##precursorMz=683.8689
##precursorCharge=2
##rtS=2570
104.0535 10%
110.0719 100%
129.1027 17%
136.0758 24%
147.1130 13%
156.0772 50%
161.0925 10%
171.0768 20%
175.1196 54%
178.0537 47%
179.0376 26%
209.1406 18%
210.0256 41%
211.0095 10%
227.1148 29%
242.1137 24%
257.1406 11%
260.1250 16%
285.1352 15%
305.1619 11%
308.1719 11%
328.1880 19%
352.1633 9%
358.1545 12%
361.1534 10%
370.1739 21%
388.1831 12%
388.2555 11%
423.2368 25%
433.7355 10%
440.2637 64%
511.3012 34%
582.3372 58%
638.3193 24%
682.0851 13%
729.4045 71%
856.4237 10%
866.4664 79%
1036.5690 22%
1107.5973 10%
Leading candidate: TSAAGIHFAAPPAR
Probability: 99%
Chemical formula: C61H95N19O17 | Theoretical neutral mass: 1365.7153 Da | Matched intensity: 65% | Backbone bonds with an ion: 9 of 13 | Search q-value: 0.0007 | Precursor neutral mass: 1365.723 Da | Specificity: one end was not made by the enzyme | Residues the ladder does not order: T1-A3, P11-A13
Assigned peaks: [(110.0719, "imm H"), (161.0925, "a2"), (171.0768, "b2-H2O"), (175.1196, "y1"), (242.1137, "b3-H2O"), (257.1406, "HF-CO internal"), (260.1250, "b3"), (285.1352, "HF internal"), (308.1719, "GIH internal"), (370.1739, "b5-H2O"), (388.1831, "b5"), (423.2368, "y4-NH3"), (433.7355, "y8++"), (440.2637, "y4"), (511.3012, "y5"), (582.3372, "y6"), (638.3193, "b7"), (729.4045, "y7"), (856.4237, "b9"), (866.4664, "y8"), (1036.5690, "y10"), (1107.5973, "y11")]

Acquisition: Proteins were digested with trypsin. Which instrument and fragmentation? Q Exactive and HCD.